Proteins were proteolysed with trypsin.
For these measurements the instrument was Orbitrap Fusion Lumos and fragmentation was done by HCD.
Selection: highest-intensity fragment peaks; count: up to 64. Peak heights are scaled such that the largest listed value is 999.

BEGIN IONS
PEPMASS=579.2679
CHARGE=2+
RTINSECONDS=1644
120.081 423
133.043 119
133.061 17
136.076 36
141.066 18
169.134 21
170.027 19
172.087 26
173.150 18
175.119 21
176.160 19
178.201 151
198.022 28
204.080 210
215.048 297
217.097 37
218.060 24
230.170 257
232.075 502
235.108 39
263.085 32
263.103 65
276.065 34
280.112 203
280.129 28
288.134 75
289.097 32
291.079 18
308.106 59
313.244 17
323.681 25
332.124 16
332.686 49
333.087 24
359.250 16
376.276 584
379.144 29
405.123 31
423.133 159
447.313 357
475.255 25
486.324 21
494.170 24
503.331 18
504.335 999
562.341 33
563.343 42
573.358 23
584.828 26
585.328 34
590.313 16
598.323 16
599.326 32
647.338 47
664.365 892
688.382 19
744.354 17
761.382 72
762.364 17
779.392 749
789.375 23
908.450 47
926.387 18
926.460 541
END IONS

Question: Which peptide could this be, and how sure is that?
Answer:
- AC(+57.02)FDC(+57.02)GAK(+229.16) - confident

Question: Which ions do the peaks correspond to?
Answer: 376.276 [y1+] | 447.313 [y2+] | 504.335 [y3+] | 664.365 [y4+] | 332.686 [y4++] | 779.392 [y5+] | 926.460 [y6+] | 232.075 [b2+] | 379.144 [b3+] | 494.170 [b4+] | 359.250 [y1-NH3+] | 486.324 [y3-H2O+] | 647.338 [y4-NH3+] | 761.382 [y5-H2O+] | 762.364 [y5-NH3+] | 908.450 [y6-H2O+] | 204.080 [a2+] | 218.060 [int(C(+57.02)G)] | 235.108 [int(FD-CO)] | 263.103 [int(FD)] | 276.065 [int(DC(+57.02))] | 280.112 [int(C(+57.02)F-CO)] | 289.097 [int(C(+57.02)GA)] | 308.106 [int(C(+57.02)F)] | 333.087 [int(DC(+57.02)G)] | 423.133 [int(C(+57.02)FD)] | 120.081 [Imm-F] | 133.043 [Imm-C(cam)] | 230.170 [tag ion]

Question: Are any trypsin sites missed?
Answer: No missed sites.